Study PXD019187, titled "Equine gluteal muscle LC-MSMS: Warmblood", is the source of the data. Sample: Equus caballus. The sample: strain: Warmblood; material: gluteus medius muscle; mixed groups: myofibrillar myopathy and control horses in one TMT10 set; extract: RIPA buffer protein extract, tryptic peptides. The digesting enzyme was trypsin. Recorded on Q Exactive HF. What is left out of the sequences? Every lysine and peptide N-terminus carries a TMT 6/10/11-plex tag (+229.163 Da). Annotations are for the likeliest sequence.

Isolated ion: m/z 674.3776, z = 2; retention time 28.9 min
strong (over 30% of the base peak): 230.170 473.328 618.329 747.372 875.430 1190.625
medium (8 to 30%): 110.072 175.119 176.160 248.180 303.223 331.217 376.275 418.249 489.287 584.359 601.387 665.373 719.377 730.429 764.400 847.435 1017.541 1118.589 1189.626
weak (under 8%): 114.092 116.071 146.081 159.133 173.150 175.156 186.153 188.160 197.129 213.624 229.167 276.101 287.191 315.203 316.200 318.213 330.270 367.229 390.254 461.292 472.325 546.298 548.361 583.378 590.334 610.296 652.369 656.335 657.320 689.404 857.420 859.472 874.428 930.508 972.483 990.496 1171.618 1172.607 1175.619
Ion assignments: whole tag 230.170, a1 303.223, b1 331.217, y1 376.275, a2 390.254, b2 418.249, a3 461.292, y2 473.328, b3 489.287, y3-H2O 583.378, y3-NH3 584.359, a4 590.334, y3 601.387, b4 618.329, parent-H2O²⁺ 665.373, a5 719.377, y4 730.429, b5 747.372, a6 847.435, b6-H2O 857.420, y5 859.472, b6 875.430, y6 930.508, b7 972.483, y7 1017.541
Sequences that fit:
1. TSAEEQPK, almost certain
Formula: C52[13C]8H100N12[15N]2O20; Mass error: -3.0 ppm; Intensity explained: 67%; Backbone bonds with an ion: 7 of 7; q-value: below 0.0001; Source protein: Triadin (TRDN, A0A9L0SGU7); Protein's organism: Equus caballus; Observed mass: 1346.741 Da